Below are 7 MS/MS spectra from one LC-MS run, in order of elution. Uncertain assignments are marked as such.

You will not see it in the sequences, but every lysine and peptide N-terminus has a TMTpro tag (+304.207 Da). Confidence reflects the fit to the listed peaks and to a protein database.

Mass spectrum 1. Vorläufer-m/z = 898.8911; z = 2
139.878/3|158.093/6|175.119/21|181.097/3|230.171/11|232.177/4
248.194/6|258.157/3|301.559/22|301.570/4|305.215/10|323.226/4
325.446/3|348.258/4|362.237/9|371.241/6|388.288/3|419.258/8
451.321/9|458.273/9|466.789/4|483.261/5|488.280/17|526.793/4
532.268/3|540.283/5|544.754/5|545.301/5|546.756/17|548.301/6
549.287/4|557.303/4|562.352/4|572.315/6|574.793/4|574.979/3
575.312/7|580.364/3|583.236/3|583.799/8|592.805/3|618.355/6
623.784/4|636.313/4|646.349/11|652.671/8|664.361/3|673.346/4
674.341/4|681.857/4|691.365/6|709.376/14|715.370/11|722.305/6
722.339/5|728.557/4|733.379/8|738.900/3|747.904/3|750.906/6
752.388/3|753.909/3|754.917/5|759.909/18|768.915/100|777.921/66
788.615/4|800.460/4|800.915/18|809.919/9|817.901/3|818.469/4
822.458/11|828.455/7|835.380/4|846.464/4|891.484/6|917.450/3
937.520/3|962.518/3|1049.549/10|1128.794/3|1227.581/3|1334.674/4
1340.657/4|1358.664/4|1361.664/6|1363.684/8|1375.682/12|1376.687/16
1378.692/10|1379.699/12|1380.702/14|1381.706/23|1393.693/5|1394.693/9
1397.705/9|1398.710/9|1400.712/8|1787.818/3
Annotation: 175.119 is y1 +R | 362.237 is b1 +G | 419.258 is b2 +G | 664.361 is b5 +SSA | 158.093 is y1-NH3 | 258.157 is y2-CH4SO | 371.241 is y3-CH4SO | 488.280 is b3-H2O | 575.312 is b4-H2O | 646.349 is b5-H2O | 733.379 is b6-H3PO4 | 846.464 is b7-H3PO4 | 549.287 is b9-H3PO4++ | 305.215 is tag ion
Likeliest peptide: GGSSAS[+79.9663]LHNS[+79.9663]LM[+15.9949]R
Est. probability: 60%
Close rivals: GGS[+79.9663]SASLHNS[+79.9663]LM[+15.9949]R (prob. 25%); GGSS[+79.9663]ASLHNS[+79.9663]LM[+15.9949]R (prob. 5%)
The peaks do not settle the modification site.
Observed mass: 1795.768 Da

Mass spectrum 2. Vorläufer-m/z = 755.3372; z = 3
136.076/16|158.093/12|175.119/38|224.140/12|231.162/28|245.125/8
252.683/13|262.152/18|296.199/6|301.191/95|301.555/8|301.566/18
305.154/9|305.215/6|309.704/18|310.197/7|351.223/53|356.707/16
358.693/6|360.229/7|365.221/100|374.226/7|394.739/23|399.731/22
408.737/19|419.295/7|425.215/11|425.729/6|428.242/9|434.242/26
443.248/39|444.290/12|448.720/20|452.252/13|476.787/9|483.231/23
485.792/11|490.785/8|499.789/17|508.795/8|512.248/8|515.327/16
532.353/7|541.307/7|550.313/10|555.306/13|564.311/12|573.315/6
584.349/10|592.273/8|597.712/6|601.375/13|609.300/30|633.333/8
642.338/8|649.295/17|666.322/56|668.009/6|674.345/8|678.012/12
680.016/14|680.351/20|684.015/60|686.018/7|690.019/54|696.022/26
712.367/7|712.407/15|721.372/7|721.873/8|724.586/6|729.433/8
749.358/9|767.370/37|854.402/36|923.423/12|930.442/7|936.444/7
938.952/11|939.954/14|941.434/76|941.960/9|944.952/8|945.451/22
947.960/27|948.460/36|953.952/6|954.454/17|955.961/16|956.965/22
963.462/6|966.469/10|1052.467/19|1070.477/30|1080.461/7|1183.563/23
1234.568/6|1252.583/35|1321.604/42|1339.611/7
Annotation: 175.119 is y1 +R | 262.152 is y2 +S | 425.215 is y3 +Y | 512.248 is y4 +S | 609.300 is y5 +P | 305.154 is y5++ | 666.322 is y6 +G | 767.370 is y7 +T | 854.402 is y8 +S | 231.162 is b1++ +R | 532.353 is b2 +A | 158.093 is y1-NH3 | 245.125 is y2-NH3 | 592.273 is y5-NH3 | 649.295 is y6-NH3 | 749.358 is y7-H2O | 923.423 is y9-H3PO4 | 1052.467 is y10-H3PO4 | 1252.583 is y12-H3PO4 | 1339.611 is y13-H3PO4 | 515.327 is b2-NH3 | 601.375 is b3-H3PO4 | 301.191 is b3-H3PO4++ | 729.433 is b4-H3PO4 | 365.221 is b4-H3PO4++ | 408.737 is b5-H3PO4++ | 448.720 is b5-H2O++ | 452.252 is b6-H3PO4++ | 508.795 is b7-H3PO4++ | 573.315 is b8-H3PO4++ | 136.076 is Imm-Y | 305.215 is tag ion
Likeliest peptide: RAS[+79.9663]QSSLES[+79.9663]STGPSYSR
Est. probability: 75%
Close rivals: RAS[+79.9663]QSS[+79.9663]LESSTGPSYSR (prob. 15%)
The peaks do not settle the modification site.
Observed mass: 2262.990 Da

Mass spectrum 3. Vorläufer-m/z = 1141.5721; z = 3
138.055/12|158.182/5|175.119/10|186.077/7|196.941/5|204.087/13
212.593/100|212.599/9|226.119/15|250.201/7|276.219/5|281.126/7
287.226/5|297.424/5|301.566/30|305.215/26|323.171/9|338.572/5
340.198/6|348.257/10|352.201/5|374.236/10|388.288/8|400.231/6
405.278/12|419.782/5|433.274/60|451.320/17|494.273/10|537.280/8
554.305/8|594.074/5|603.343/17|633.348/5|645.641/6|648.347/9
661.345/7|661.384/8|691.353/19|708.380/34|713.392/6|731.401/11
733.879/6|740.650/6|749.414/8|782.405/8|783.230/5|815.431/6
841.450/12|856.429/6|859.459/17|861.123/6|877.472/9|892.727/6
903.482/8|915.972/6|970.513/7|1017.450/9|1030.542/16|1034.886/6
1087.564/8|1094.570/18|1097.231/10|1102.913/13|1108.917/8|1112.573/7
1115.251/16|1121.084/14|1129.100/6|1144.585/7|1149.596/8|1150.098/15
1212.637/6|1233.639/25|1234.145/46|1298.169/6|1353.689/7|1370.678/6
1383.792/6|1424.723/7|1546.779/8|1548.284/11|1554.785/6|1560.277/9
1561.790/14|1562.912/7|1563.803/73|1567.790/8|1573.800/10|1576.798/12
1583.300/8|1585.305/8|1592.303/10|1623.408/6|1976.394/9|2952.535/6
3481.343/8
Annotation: 175.119 is y1 +R | 400.231 is y3 +PQ | 554.305 is y5 +PG | 708.380 is y7 +PG | 1030.542 is y10 +PPQ | 1087.564 is y11 +G | 1144.585 is y12 +G | 733.879 is y15++ +PPQ | 1563.803 is y16 +P | 782.405 is y16++ | 1121.084 is y22++ | 1149.596 is y23++ +G | 1233.639 is y25++ +PA | 433.274 is b1 +Q | 537.280 is y5-NH3 | 691.353 is y7-NH3 | 1546.779 is y16-NH3 | 915.972 is y18-NH3++ | 1112.573 is y22-NH3++ | 603.343 is b3-H3PO4 | 731.401 is b4-H3PO4 | 859.459 is b5-H3PO4 | 405.278 is a1 | 1108.917 is parent-H3PO4+++ | 226.119 is PAG internal | 323.171 is PPQ internal | 305.215 is tag ion | 1150.098 is y23++ 13C | 1234.145 is y25++ 13C
Likeliest peptide: QTS[+79.9663]QQPAGPPAQQRPPPQGGPPQPGPGPQR
Est. probability: 80%
Close rivals: QT[+79.9663]SQQPAGPPAQQRPPPQGGPPQPGPGPQR (prob. 20%)
The peaks do not settle the modification site.
Observed mass: 3421.694 Da

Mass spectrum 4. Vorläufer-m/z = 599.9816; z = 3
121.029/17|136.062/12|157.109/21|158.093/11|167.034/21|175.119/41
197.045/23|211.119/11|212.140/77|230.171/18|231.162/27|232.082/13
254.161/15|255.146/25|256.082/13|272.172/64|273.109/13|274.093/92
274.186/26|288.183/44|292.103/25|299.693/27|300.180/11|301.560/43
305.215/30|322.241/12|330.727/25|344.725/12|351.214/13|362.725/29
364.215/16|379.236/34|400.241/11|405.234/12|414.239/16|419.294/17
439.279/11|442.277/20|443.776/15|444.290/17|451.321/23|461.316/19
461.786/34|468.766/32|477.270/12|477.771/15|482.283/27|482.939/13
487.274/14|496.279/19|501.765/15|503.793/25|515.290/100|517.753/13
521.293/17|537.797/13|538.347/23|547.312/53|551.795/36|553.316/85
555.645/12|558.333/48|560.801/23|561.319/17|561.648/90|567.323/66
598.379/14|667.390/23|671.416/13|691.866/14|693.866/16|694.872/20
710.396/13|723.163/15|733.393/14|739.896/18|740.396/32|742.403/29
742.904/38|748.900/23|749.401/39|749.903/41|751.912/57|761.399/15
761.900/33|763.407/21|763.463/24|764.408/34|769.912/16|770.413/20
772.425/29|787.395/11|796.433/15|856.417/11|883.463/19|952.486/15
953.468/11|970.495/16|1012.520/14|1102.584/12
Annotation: 175.119 is y1 +R | 272.172 is y2 +P | 598.379 is y5 +VAR | 299.693 is y5++ | 364.215 is y6++ +E | 461.316 is b1 +R | 231.162 is b1++ | 288.183 is b2++ +N | 344.725 is b3++ +L | 157.109 is y1-H2O | 158.093 is y1-NH3 | 254.161 is y2-H2O | 255.146 is y2-NH3 | 482.283 is y4-NH3 | 710.396 is y6-NH3 | 1012.520 is y9-H3PO4 | 558.333 is b2-NH3 | 671.416 is b3-NH3 | 379.236 is b4-H3PO4++ | 487.274 is b6-H3PO4++ | 1102.584 is b7-H3PO4 | 551.795 is b7-H3PO4++ | 567.323 is parent-H3PO4+++ | 305.215 is tag ion
Likeliest peptide: RNLS[+79.9663]SEEVARPR
Est. probability: 85%
Close rivals: RNLSS[+79.9663]EEVARPR (prob. 15%)
The peaks do not settle the modification site.
Chemical formula: C65[13C]7H126N23[15N]2O26P
Monoisotopic mass: 1796.9219 Da
Bonds covered: 7 of 11
Observed mass: 1796.923 Da
Stretches of unproven order: S4-E6, V8-R10

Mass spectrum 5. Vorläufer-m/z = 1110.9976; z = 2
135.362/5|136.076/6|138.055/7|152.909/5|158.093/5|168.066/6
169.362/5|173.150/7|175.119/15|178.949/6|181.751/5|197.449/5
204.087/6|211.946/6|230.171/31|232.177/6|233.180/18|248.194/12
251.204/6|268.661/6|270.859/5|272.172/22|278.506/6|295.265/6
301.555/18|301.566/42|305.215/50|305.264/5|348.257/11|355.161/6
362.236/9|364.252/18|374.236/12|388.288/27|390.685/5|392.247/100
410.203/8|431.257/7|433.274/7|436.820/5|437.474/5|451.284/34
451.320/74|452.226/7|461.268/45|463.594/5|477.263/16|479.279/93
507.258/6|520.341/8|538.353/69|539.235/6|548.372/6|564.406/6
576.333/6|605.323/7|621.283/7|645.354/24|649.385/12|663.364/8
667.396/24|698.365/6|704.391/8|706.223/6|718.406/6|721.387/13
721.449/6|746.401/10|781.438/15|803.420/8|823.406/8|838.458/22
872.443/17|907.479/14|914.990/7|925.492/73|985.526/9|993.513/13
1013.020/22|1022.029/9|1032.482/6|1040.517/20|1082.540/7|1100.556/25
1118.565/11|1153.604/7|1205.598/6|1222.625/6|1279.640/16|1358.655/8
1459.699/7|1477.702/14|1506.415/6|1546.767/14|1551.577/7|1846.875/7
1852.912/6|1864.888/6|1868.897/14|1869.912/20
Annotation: 451.320 is y1 +K | 538.353 is y2 +S | 667.396 is y3 +E | 781.438 is y4 +N | 838.458 is y5 +G | 925.492 is y6 +S | 1040.517 is y7 +D | 1153.604 is y8 +L | 392.247 is b1 +S | 479.279 is b2 +S | 576.333 is b3 +P | 663.364 is b4 +S | 520.341 is y2-H2O | 649.385 is y3-H2O | 907.479 is y6-H2O | 1222.625 is y9-H3PO4 | 1279.640 is y10-H3PO4 | 461.268 is b2-H2O | 645.354 is b4-H2O | 746.401 is b5-H3PO4 | 803.420 is b6-H3PO4 | 364.252 is a1 | 451.284 is a2 | 305.215 is tag ion
Likeliest peptide: SSPST[+79.9663]GS[+79.9663]LDSGNESK
Est. probability: 85%
Close rivals: SSPS[+79.9663]TGS[+79.9663]LDSGNESK (prob. 10%)
The peaks do not settle the modification site.
Chemical formula: C72[13C]14H145N19[15N]4O40P2
Monoisotopic mass: 2219.9845 Da
Bonds covered: 12 of 14
Observed mass: 2219.981 Da
Stretches of unproven order: T5-S7

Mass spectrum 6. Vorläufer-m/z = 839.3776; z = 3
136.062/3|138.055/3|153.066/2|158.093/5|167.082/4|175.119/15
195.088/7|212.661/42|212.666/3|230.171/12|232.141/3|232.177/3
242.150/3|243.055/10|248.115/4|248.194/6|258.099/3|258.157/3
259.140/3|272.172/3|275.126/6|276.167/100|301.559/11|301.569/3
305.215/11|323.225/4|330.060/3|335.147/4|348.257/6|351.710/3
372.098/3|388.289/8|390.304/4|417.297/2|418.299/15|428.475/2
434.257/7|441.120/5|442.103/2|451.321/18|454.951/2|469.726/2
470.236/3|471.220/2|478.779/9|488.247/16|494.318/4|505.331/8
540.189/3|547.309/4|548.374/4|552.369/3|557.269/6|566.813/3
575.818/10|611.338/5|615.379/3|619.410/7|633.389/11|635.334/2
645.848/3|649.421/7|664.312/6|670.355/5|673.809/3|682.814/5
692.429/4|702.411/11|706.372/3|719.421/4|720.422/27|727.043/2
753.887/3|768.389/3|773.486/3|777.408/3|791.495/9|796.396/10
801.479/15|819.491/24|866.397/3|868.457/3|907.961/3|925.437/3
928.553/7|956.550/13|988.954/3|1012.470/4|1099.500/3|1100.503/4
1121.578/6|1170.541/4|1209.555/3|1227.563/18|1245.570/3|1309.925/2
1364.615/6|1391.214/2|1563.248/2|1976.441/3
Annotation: 175.119 is y1 +R | 276.167 is y2 +T | 488.247 is y4 +PD | 418.299 is b1 +L | 505.331 is b2 +S | 633.389 is b3 +Q | 720.422 is b4 +S | 819.491 is b5 +V | 956.550 is b6 +H | 478.779 is b6++ | 547.309 is b7++ +H | 575.818 is b8++ +G | 611.338 is b9++ +A | 158.093 is y1-NH3 | 258.157 is y2-H2O | 259.140 is y2-NH3 | 470.236 is y4-H2O | 471.220 is y4-NH3 | 557.269 is y5-H3PO4 | 670.355 is y6-H3PO4 | 615.379 is b3-H2O | 702.411 is b4-H2O | 801.479 is b5-H2O | 566.813 is b8-H2O++ | 645.848 is b10-H3PO4++ | 753.887 is b12-H3PO4++ | 390.304 is a1 | 692.429 is a4 | 791.495 is a5 | 928.553 is a6 | 195.088 is HG internal | 275.126 is HH internal | 305.215 is tag ion
Likeliest peptide: LSQSVHHGAS[+79.9663]SEGSLS[+79.9663]PDTR
Est. probability: 85%
Close rivals: LSQSVHHGASS[+79.9663]EGSLS[+79.9663]PDTR (prob. 10%)
The peaks do not settle the modification site.
Chemical formula: C91[13C]7H161N29[15N]2O42P2
Monoisotopic mass: 2515.1066 Da
Bonds covered: 12 of 19
Observed mass: 2515.111 Da
Stretches of unproven order: S10-S16, P17-D18

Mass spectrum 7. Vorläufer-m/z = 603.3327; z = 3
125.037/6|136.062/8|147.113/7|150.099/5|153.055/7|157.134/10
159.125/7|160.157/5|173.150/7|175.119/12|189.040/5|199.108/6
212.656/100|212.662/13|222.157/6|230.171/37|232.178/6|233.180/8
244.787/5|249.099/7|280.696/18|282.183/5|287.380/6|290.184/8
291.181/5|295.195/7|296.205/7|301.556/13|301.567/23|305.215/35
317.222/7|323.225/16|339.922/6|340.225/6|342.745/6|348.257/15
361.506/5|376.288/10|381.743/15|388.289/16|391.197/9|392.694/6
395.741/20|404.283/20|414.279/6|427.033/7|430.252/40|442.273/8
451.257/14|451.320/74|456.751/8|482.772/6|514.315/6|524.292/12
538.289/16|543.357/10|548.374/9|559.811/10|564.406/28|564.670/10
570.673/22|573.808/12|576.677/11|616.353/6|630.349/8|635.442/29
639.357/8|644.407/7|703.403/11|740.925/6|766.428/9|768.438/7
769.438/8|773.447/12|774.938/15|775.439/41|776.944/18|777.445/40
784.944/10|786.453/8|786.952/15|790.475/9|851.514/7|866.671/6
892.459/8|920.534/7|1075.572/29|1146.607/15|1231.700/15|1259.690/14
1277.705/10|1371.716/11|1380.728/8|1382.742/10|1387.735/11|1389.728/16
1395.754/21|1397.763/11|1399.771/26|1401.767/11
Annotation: 451.320 is y1 +K | 564.406 is y2 +L | 635.442 is y3 +A | 851.514 is y5 +SE | 404.283 is b1 +V | 280.696 is b2++ +R | 790.475 is b4 +TE | 395.741 is b4++ | 920.534 is y6-H3PO4 | 543.357 is b2-NH3 | 644.407 is b3-NH3 | 773.447 is b4-NH3 | 430.252 is b5-H3PO4++ | 1075.572 is b7-H3PO4 | 538.289 is b7-H3PO4++ | 1146.607 is b8-H3PO4 | 573.808 is b8-H3PO4++ | 1259.690 is b9-H3PO4 | 630.349 is b9-H3PO4++ | 376.288 is a1 | 570.673 is parent-H3PO4+++ | 305.215 is tag ion
Likeliest peptide: VRTES[+79.9663]SEALK
Est. probability: 99%
Chemical formula: C62[13C]14H133N16[15N]4O27P
Monoisotopic mass: 1806.9738 Da
Bonds covered: 7 of 9
Observed mass: 1806.976 Da
Stretches of unproven order: T3-E4, S6-E7

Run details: Origin (species): Mus musculus. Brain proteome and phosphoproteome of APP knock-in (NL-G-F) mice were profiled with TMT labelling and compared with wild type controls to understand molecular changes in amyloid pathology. Brains lysed, digested, labeled with 16 TMT tags and pooled; basic pH RP fractionation, 95% phosphopeptide enrichment and 5% whole proteome; nano-LC 2.5 h (proteome) or 4 h (phospho) gradient on Q Exactive HF. Conditions of this sample: material: brain. Protease used: trypsin. Fragmentation: HCD; instrument: Q Exactive HF.